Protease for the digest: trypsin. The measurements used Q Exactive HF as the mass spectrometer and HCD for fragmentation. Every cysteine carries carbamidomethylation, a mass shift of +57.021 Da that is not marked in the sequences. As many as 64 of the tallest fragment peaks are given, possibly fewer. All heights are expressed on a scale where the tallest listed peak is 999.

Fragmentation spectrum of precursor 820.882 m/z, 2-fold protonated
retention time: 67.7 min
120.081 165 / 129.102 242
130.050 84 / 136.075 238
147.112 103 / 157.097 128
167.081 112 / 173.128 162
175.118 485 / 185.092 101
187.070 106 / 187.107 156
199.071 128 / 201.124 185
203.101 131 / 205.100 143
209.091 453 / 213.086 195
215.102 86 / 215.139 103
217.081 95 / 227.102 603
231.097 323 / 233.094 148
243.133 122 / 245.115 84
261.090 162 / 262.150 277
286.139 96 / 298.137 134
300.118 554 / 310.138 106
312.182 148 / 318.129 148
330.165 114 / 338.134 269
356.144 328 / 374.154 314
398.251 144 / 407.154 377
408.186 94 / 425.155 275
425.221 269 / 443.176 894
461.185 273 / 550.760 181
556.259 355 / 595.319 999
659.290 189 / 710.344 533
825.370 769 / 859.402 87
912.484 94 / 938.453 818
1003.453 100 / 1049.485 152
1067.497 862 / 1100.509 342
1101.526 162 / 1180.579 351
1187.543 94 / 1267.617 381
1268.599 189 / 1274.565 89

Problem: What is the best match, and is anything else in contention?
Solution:
  [Acetyl]-TTESLEIDDGLYSR: 99%

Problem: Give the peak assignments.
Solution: y1 175.118, y2 262.150, y5 595.319, y6 710.344, y7 825.370, y8 938.453, y9 1067.497, y10 1180.579, y11 1267.617, b2 245.115, b3 374.154, b4 461.185, y3-17 408.186, y9-18 1049.485, b2-18 227.102, b3-18 356.144, b4-18 443.176, b5-18 556.259, int. SL-28 173.128, int. ES-18 199.071, int. SL 201.124, int. TE-28 203.101, int. TE-18 213.086, int. LE-28 215.139, int. ES 217.081, int. TE 231.097, int. LE 243.133, int. DGL 286.139, int. TES-18 300.118, int. TES 318.129, int. ESL 330.165, immonium Y 136.075

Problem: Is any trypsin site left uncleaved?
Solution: There are none.

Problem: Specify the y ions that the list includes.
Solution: y1, y2, y5, y6, y7, y8, y9, y10 and y11.

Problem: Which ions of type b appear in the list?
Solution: b2, b3 and b4.

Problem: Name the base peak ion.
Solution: Ion y5 is the peak at m/z 595.319: the last 5 residues (GLYSR), charge 1+.